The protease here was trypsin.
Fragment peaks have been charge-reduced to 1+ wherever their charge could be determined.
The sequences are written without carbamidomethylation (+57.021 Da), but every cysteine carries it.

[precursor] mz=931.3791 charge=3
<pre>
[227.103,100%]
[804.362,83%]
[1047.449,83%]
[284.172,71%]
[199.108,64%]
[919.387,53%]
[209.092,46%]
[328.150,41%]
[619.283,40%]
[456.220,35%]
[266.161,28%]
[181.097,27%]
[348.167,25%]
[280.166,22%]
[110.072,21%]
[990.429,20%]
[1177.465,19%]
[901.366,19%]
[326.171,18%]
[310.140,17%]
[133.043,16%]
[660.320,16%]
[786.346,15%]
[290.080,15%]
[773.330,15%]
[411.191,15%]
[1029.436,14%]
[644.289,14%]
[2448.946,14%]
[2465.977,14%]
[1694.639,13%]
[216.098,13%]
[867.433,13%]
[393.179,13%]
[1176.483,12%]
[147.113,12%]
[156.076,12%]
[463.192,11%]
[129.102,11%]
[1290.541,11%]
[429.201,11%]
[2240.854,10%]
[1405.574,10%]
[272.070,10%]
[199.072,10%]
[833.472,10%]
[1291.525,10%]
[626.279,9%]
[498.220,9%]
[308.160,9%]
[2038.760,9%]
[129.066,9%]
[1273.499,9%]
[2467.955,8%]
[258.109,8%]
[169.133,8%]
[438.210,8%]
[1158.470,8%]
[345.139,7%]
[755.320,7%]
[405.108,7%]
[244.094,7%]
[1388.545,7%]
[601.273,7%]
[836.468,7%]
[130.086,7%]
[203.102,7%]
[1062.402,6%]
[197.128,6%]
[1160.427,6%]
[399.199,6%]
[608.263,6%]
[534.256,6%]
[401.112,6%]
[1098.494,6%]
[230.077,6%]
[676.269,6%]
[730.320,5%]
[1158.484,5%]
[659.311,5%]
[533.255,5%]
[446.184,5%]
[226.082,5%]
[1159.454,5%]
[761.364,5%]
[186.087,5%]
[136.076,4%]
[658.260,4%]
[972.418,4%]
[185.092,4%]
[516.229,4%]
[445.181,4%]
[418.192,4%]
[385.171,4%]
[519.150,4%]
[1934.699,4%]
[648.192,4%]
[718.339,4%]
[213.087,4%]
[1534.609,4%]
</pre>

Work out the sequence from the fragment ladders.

Precursor: m/z 931.3791; charge: 3+; neutral mass: 2791.115 Da.

y fragments, read from the C-terminus, starting with one water and one proton (19.018):
y1 147.113: +128.095 = K
y2 284.172: +137.059 = H
y3 399.199: +115.027 = D
y4 456.220: +57.021 = G
y5 619.283: +163.063 = Y
y7 804.362: +185.079 = a gap that could be A + N, or G + Q
y8 919.387: +115.025 = D
y9 990.429: +71.042 = A
y10 1047.449: +57.020 = G
y11 1176.483: +129.034 = E
y12 1290.541: +114.058 = N
y13 1405.574: +115.033 = D
y14 1534.609: +129.035 = E
y15 1694.639: +160.030 = C(+57.02)
y ion 2038.760: +344.121 = a stretch that the mass alone does not identify
y ion 2240.854: +202.094 = a gap that could be A + M, or T + T
Remaining mass between the last y ion and MH+: 551.27 = a stretch that the mass alone does not identify

The b-ion series, read from the N-terminus, with a start of 1.007 (one proton):
b2 227.103: +226.096 = a gap that could be E + P
b3 326.171: +99.068 = V
b ion 1098.494: +772.323 = a stretch that the mass alone does not identify

Across the two ladders, b 326.171 to the complement of y 2240.854: 226.11 = a gap that could be E + P

Partial sequence: <226.096>V<226.11><202.094><344.121>CEDNEGAD<185.079>YGDHK.

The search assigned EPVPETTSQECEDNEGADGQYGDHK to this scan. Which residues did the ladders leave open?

- EP: calculated 226.095, observed 226.096
- PE: calculated 226.095, observed 226.11
- TT: calculated 202.095, observed 202.094
- SQE: calculated 344.133, observed 344.121
- GQ: calculated 185.080, observed 185.079
Its calculated mass is 2791.115 Da, and the precursor gives 2791.115.

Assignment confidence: high, 99%
Annotation: b2 (227.103), y7 (804.362), y10 (1047.449), y2 (284.172), a2 (199.108), y8 (919.387), b2-H2O (209.092), int PET (328.150), y5 (619.283), y4 (456.220), y2-H2O (266.161), immonium H (110.072), y9 (990.429), b3 (326.171), y5²⁺ (310.140), immonium C(cam) (133.043), y7-H2O (786.346), int EC (290.080), y10-H2O (1029.436), int PETTSQ (644.289), y22-H2O (2448.946), y15 (1694.639), int SQ (216.098), y11 (1176.483), y1 (147.113), y1-H2O (129.102), y12 (1290.541), int PETT (429.201), y20 (2240.854), y13 (1405.574), int EC-H2O (272.070), b3-H2O (308.160), y18 (2038.760), int GA (129.066), y12-NH3 (1273.499), int QE (258.109), int PV-CO (169.133), y4-H2O (438.210), int SQE (345.139), int CED (405.108), int NE (244.094), y13-NH3 (1388.545), y5-H2O (601.273), y1-NH3 (130.086), int TT (203.102), int PV (197.128), y3 (399.199), b5-H2O (534.256), b10 (1098.494), int DN (230.077), y6-NH3 (730.320), y11-H2O (1158.484), int NE-H2O (226.082), y11-NH3 (1159.454), int GQ (186.087), immonium Y (136.076), y9-H2O (972.418), int TT-H2O (185.092), int PETTS (516.229), int TTSQ (418.192), int CEDN (519.150), y17-NH3 (1934.699), y14 (1534.609)